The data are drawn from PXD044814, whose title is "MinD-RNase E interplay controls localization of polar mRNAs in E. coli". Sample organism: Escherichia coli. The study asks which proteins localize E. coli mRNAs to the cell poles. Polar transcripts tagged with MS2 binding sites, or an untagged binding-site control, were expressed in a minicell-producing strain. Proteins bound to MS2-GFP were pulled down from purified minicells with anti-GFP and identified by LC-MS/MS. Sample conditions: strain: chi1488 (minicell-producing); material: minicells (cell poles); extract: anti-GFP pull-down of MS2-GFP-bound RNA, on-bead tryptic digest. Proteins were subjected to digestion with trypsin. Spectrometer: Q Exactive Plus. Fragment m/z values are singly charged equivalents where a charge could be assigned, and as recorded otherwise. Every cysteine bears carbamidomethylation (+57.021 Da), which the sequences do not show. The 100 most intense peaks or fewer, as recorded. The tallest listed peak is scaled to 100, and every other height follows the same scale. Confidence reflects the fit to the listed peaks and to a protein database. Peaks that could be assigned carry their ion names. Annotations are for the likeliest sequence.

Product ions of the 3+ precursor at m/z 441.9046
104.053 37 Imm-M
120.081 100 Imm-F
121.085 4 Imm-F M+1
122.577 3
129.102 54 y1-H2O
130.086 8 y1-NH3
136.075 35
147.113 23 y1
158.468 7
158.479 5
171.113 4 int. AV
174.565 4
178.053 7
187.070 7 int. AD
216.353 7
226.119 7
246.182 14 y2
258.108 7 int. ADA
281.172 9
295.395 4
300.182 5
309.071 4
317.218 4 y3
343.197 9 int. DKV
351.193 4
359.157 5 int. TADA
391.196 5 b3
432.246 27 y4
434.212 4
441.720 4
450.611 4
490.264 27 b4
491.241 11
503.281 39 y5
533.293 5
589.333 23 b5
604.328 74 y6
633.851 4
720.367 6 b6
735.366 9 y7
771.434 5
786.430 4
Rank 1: FDKVVMTADAVK, 0.99
Formula: C59H98N14O18S
Calculated monoisotopic mass: 1322.6904 Da
Explained intensity: 78%
Cleavages seen: 9 of 11
Protein: Large ribosomal subunit protein uL4 (rplD, P60725)
Protein positions: 183-194
Taxon: Escherichia coli
Neutral mass: 1322.692 Da
Peptide ends: one end was not made by the enzyme
Residues the ladder does not order: F1-K3